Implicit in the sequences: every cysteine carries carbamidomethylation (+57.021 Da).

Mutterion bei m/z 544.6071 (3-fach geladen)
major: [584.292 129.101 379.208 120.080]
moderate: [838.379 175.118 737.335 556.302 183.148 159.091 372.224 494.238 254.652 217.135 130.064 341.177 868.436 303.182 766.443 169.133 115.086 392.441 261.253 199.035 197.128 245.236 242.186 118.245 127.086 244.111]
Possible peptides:
#1 AQRPMPITGWDGFR	99%
Calculated monoisotopic mass: 1630.8038 Da | Precursor mass error: -2.7 ppm | Share of listed intensity explained: 51% | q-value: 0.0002 | Organism: Nitrospira moscoviensis
Interpreted peaks: 120.080 [immonium F]; 159.091 [immonium W]; 175.118 [y1]; 341.177 [b6++]; 379.208 [y3]; 494.238 [y4]; 556.302 [a5]; 584.292 [b5]; 737.335 [y6]; 838.379 [y7]

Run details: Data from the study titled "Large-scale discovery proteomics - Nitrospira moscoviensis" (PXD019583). The analysed material came from Nitrospira moscoviensis. Conditions of this sample: run type: fraction series; strain: M-1; genome: NZ_CP011801.1; material: cells; medium: NOB mineral salts medium with nitrite; setting: membrane bioreactor, steady state; extract: soluble protein fraction, high pH reversed-phase fractionated; fraction: high pH fraction 7. The proteins were cleaved with trypsin. Which instrument? Q Exactive.